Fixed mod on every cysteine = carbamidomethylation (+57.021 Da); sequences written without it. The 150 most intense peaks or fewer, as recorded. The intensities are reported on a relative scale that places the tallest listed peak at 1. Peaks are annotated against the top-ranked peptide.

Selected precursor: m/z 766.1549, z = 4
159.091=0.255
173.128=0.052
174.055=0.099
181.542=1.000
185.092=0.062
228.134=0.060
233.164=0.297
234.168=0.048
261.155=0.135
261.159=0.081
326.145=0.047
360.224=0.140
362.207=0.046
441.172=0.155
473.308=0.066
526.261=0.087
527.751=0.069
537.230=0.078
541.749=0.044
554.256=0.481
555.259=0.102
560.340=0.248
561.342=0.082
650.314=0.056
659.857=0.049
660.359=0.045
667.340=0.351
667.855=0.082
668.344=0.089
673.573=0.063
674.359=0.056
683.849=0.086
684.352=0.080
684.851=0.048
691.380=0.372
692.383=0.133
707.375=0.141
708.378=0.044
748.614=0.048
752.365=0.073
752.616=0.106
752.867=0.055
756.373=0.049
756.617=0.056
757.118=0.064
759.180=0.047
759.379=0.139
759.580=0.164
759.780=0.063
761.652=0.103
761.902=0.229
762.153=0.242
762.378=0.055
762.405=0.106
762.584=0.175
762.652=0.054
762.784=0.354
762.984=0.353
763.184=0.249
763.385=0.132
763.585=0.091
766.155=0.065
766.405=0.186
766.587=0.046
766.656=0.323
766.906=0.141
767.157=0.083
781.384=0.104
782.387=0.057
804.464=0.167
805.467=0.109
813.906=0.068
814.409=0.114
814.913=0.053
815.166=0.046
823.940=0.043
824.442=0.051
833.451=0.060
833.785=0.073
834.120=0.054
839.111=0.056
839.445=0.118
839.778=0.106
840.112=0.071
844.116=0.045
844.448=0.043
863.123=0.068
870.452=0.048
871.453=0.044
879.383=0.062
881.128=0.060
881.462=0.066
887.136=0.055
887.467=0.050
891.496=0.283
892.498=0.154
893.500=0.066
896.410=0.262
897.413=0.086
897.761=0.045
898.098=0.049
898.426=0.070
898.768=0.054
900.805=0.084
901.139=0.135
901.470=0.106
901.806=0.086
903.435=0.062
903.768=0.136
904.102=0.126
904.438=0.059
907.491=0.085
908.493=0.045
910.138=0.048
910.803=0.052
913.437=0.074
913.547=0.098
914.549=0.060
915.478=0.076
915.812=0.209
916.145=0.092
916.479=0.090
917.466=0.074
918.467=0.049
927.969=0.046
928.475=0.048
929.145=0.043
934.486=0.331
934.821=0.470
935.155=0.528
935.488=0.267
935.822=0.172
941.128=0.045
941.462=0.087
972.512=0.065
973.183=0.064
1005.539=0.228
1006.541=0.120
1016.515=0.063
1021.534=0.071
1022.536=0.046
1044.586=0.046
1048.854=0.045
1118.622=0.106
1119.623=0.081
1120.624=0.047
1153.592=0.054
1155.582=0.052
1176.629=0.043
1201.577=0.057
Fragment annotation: y9 (913.547), y10 +M (1044.586), y13++ +TAM (674.359), y15++ +WI (823.940), y22++ (1176.629), y23+++ +Y (839.111), y25+++ +NA (900.805), y26+++ +T (934.486), b2 +FL (261.159), b3 +T (362.207), a2 (233.164), precursor-H2O++++ (761.652), precursor-NH3++++ (761.902), precursor++++ (766.155), imm(W) (159.091), a2 M+1 (234.168), precursor-NH3++++ M+1 (762.153), precursor-NH3++++ M+2 (762.405), precursor-NH3++++ M+3 (762.652), precursor++++ M+1 (766.405), precursor++++ M+2 (766.656), precursor++++ M+3 (766.906), y15++ M+1 (824.442), y23+++ M+1 (839.445), y23+++ M+2 (839.778), y23+++ M+3 (840.112), y25+++ M+1 (901.139), y25+++ M+2 (901.470), y25+++ M+3 (901.806), y9 M+1 (914.549), y26+++ M+1 (934.821), y26+++ M+2 (935.155), y26+++ M+3 (935.488)
Call: FLTNAYDIGHAVIWITAMMGGPSKLVQK, probability 0.90
PTMs: none | Calculated monoisotopic mass: 3060.5929 Da | Bonds covered: 8 of 27

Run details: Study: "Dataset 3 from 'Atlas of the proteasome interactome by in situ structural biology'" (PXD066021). This sample is of Homo sapiens origin. Conditions of this sample: strain: HCT116; material: cells; genotype: RPN11 biotin-TEV tagged knock-in; treatment: in situ SDA UV crosslinking. Protease: trypsin. These spectra were measured on Orbitrap Eclipse.